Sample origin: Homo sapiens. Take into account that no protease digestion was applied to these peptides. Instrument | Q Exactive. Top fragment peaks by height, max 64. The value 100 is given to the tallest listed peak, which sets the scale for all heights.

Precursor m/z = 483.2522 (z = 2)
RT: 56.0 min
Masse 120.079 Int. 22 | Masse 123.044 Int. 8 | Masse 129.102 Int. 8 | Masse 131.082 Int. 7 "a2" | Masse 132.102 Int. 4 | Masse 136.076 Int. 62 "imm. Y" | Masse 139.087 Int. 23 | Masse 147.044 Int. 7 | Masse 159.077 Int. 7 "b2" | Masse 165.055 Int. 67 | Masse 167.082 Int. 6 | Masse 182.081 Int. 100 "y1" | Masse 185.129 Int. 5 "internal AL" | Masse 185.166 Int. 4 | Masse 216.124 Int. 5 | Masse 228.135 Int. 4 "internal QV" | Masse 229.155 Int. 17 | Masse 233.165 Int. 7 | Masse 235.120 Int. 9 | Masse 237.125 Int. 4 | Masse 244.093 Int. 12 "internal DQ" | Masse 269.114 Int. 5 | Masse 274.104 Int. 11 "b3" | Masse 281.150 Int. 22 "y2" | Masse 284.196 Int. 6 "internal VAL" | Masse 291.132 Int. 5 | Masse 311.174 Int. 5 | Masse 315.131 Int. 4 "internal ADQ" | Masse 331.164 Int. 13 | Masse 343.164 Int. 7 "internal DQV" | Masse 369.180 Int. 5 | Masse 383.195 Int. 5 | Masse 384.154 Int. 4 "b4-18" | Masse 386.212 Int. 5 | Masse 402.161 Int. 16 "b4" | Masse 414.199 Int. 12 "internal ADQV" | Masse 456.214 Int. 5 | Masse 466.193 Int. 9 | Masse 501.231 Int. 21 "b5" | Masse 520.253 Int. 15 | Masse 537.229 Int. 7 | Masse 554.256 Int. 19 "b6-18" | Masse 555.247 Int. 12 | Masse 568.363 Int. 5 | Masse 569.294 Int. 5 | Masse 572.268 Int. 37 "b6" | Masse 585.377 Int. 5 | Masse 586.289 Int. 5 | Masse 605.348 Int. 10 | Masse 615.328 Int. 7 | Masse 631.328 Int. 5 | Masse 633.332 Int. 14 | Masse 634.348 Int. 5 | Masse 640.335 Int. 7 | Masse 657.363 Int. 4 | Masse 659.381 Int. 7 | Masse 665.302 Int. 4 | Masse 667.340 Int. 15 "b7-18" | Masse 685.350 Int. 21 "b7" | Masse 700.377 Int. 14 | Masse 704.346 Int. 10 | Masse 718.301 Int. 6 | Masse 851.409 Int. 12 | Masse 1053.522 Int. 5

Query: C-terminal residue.
The residue is tyrosine (Y).

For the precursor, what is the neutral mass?
The m/z less the proton mass (1.00728), all multiplied by 2, is 964.490 Da.

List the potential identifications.
SADQVALVY
Confidence: 99%

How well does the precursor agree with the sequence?
From the calculated m/z, 483.2506, an error of +3.4 ppm follows.

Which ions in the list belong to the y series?
y1 and y2.

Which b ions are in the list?
b2, b3, b4, b5, b6 and b7.

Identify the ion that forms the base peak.
Peak at m/z 182.081, assigned y1: the last residue (Y), charge 1+.